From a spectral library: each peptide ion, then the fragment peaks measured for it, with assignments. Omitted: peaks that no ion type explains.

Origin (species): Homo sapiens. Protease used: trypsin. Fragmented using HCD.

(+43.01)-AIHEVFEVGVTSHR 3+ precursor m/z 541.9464
1) 120.081=0.27 (F immonium)
2) 129.102=0.17 (internal VG-CO)
3) 157.097=0.06 (internal VG)
4) 173.128=0.34 (internal VT-CO)
5) 175.119=0.32 (y1)
6) 183.112=0.04 (internal VT-H2O)
7) 201.123=0.12 (internal VT)
8) 225.098=0.04 (internal SH)
9) 250.632=0.10 (y4++)
10) 267.108=0.09 (internal HE)
11) 277.118=0.10 (internal FE)
12) 295.152=0.06 (y2-NH3)
13) 312.177=0.08 (y2)
14) 328.677=0.08 (y6++)
15) 337.198=0.04 (a3)
16) 365.192=0.24 (b3)
17) 366.177=0.07 (internal HEV)
18) 380.192=0.05 (internal IHE)
19) 399.209=0.24 (y3)
20) 483.229=0.05 (y4-NH3)
21) 494.235=0.64 (b4)
22) 500.257=0.83 (y4)
23) 513.244=0.04 (internal HEVF)
24) 565.310=0.04 (a5)
25) 593.303=0.68 (b5)
26) 599.326=0.20 (y5)
27) 638.335=0.06 (y6-H2O)
28) 639.318=0.07 (y6-NH3)
29) 656.346=1.00 (y6)
30) 712.376=0.05 (a6)
31) 740.371=0.30 (b6)
32) 755.417=0.21 (y7)
33) 869.414=0.37 (b7)
34) 884.461=0.08 (y8)
35) 1025.508=0.05 (b9)
36) 1031.519=0.04 (y9)
Estimated probability: 0.99